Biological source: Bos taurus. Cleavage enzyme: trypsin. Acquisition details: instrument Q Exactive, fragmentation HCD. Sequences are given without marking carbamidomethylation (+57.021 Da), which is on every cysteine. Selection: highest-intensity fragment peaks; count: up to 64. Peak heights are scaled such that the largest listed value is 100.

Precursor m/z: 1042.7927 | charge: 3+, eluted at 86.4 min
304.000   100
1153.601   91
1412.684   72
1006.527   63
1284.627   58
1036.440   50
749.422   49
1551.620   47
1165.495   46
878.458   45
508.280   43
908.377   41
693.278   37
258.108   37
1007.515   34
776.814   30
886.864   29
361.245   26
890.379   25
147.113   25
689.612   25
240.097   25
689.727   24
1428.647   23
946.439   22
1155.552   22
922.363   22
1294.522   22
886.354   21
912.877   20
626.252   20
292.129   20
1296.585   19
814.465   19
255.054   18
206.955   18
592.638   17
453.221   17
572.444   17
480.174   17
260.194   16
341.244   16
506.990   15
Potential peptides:
* ERYEDSQQEEEQYGAMFQEQLM[Oxidation]TLK 99%
PTMs: oxidation on M22
Precursor error: -1.0 ppm
Explained intensity: 66%
Backbone bonds with an ion: 17 of 24
Neutral mass: 3125.356 Da
Order not shown by the fragments: E1-D5, S6-Q7, E11-Q12, Q20-L21
Annotated peaks: y_9 1153.601 | y_12 1412.684 | y_8 1006.527 | y_10 1284.627 | b_8 1036.440 | y_6 749.422 | b_12 1551.620 | b_9 1165.495 | y_7 878.458 | y_4 508.280 | b_7 908.377 | b_5 693.278 | internal QE 258.108 | b_14++ M+1 886.864 | y_3 361.245 | b_7-H2O 890.379 | y_1 147.113 | internal QE-H2O 240.097 | b_10 1294.522 | b_14++ 886.354 | b_15-H2O++ 912.877 | internal QY 292.129 | y_7-CH4SO 814.465 | y_2 260.194